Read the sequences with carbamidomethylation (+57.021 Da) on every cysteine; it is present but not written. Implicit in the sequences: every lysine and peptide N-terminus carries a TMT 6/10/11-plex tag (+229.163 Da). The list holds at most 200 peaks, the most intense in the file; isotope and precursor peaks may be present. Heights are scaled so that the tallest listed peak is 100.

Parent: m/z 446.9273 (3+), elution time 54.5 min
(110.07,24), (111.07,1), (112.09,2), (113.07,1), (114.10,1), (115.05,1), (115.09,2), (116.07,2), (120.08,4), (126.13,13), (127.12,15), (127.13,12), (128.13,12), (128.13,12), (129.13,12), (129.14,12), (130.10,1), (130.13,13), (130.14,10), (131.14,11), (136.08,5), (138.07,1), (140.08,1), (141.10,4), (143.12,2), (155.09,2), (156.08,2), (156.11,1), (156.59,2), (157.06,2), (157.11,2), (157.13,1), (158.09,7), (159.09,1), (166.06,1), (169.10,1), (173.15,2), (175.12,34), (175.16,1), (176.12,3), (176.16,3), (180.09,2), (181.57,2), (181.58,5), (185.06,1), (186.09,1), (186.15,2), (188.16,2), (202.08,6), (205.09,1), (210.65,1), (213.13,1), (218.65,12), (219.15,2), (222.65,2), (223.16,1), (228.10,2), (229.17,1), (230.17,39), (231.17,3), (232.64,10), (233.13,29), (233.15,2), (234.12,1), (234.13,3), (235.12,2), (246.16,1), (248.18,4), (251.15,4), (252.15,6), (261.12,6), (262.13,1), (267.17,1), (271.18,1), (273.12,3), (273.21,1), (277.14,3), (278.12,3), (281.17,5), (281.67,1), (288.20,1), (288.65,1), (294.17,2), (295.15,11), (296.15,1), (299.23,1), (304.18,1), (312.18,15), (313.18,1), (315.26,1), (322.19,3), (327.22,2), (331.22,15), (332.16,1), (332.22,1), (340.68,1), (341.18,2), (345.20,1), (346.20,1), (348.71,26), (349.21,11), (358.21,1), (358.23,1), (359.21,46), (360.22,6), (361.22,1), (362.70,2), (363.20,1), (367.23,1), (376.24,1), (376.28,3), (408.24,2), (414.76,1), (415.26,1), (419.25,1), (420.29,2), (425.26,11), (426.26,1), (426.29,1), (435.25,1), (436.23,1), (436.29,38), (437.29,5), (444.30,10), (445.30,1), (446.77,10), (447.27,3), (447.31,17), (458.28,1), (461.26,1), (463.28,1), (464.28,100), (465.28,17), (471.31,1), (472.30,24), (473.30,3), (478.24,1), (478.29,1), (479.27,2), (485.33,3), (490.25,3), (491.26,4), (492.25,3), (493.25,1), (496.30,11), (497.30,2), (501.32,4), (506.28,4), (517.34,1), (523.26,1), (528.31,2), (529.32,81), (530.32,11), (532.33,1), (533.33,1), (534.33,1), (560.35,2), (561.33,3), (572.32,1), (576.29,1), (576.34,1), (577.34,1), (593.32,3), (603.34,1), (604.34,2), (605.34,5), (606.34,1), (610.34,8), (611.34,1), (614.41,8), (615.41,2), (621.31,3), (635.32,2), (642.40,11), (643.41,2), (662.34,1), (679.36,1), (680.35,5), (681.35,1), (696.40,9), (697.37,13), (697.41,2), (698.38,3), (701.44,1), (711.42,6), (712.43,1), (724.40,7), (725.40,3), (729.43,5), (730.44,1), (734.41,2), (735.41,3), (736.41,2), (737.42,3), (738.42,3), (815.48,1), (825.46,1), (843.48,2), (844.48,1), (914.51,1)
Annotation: 175.12 (y1); 312.18 (y2); 156.59 (y2^2+); 425.26 (y3); 213.13 (y3^2+); 496.30 (y4); 610.34 (y5); 697.37 (y6); 359.21 (b1); 472.30 (b2); 529.32 (b3); 642.40 (b4); 729.43 (b5); 843.48 (b6); 914.51 (b7); 157.11 (y1-H2O); 158.09 (y1-NH3); 294.17 (y2-H2O); 295.15 (y2-NH3); 408.24 (y3-NH3); 478.29 (y4-H2O); 479.27 (y4-NH3); 593.32 (y5-NH3); 679.36 (y6-H2O); 680.35 (y6-NH3); 340.68 (y6-NH3^2+); 711.42 (b5-H2O); 825.46 (b6-H2O); 331.22 (a1); 444.30 (a2); 501.32 (a3); 614.41 (a4); 701.44 (a5); 815.48 (a6); 186.09 (int(NA)); 202.08 (int(SN)); 223.16 (int(LH-CO)); 251.15 (int(LH)); 273.12 (int(SNA)); 322.19 (int(ALH)); 436.23 (int(NALH)); 110.07 (imm(H)); 112.09 (imm(R-NH3)); 230.17 (intact tag); 126.13 (reporter ion); 127.12 (reporter ion); 127.13 (reporter ion); 128.13 (reporter ion); 128.13 (reporter ion); 129.13 (reporter ion); 129.14 (reporter ion); 130.13 (reporter ion); 130.14 (reporter ion); 131.14 (reporter ion); 111.07 (imm(H) M+1); 176.12 (y1 M+1); 231.17 (intact tag M+1); 296.15 (y2-NH3 M+1); 313.18 (y2 M+1); 332.22 (a1 M+1); 360.22 (b1 M+1); 361.22 (b1 M+2); 426.26 (y3 M+1); 445.30 (a2 M+1); 473.30 (b2 M+1); 497.30 (y4 M+1); 530.32 (b3 M+1); 611.34 (y5 M+1); 615.41 (a4 M+1); 643.41 (b4 M+1); 681.35 (y6-NH3 M+1); 698.38 (y6 M+1); 712.43 (b5-H2O M+1); 730.44 (b5 M+1); 844.48 (b6 M+1)
Putative peptide: EIGISNALHR (99%)
Modified residues: only the fixed ones | Monoisotopic mass: 1337.7618 Da | Explained intensity: 55% | Source protein: Liprin-alpha 4 (Ppfia4, B8QI36) | Species: Mus musculus | Observed mass: 1337.760 Da | Order not shown by the fragments: none

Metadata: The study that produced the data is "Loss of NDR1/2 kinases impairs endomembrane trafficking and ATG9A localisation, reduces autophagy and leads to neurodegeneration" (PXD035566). The specimen is from Mus musculus. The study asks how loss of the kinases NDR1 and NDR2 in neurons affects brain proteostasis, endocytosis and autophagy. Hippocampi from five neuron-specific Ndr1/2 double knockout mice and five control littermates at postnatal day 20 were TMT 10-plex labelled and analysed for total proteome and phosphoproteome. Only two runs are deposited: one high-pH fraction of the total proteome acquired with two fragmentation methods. Conditions of this sample: strain: C57BL/6J background; material: hippocampus; time: postnatal day 20; extract: total proteome (phospho-enrichment flow-through), high-pH reversed-phase fraction; tmt mix: 5 control and 5 Ndr1/2 double knockout hippocampi; fraction: high-pH fraction 4. Proteolysis was carried out with trypsin. Spectra from Orbitrap Eclipse, fragmentation method HCD.